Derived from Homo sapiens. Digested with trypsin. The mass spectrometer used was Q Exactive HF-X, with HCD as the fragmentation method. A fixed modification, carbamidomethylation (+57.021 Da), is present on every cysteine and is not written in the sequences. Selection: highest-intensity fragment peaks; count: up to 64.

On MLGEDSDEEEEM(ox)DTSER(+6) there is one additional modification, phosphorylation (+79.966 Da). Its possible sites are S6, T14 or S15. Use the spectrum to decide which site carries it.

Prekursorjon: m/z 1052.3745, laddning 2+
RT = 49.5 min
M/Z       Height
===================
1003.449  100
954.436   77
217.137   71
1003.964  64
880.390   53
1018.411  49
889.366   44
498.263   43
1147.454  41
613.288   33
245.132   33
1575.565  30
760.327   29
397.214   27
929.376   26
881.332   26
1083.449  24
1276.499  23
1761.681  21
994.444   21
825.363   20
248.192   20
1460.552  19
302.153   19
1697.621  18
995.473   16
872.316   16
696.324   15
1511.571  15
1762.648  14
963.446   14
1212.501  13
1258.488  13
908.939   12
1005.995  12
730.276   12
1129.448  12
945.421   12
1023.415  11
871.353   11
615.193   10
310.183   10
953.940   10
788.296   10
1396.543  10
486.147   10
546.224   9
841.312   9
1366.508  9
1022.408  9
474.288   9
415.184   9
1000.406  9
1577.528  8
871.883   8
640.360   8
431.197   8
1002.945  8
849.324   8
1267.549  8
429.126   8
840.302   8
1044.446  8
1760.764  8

y4 at 498.263, y7 at 889.366 and y8 at 1018.411: consistent with S6, not with T14. The site that agrees with y4 at 498.263, y7 at 889.366 and y8 at 1018.411 is S6 and not S15. The modified residue is S6: MLGEDS(ph)DEEEEM(ox)DTSER(+6).

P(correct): 99%
Fragment annotation: y2 310.183 | y3 397.214 | y4 498.263 | y5 613.288 | y6 760.327 | y7 889.366 | y8 1018.411 | y9 1147.454 | y10 1276.499 | b2 245.132 | b3 302.153 | b4 431.197 | b5 546.224 | y6-CH4SO 696.324 | y7-H2O 871.353 | y8-H2O 1000.406 | y9-CH4SO 1083.449 | y9-H2O 1129.448 | y10-CH4SO 1212.501 | y10-H2O 1258.488 | y12-H3PO4 1460.552 | y13-H3PO4 1575.565 | y13-H3PO4++ 788.296 | b7-H3PO4 730.276 | a2 217.137 | LGED internal 415.184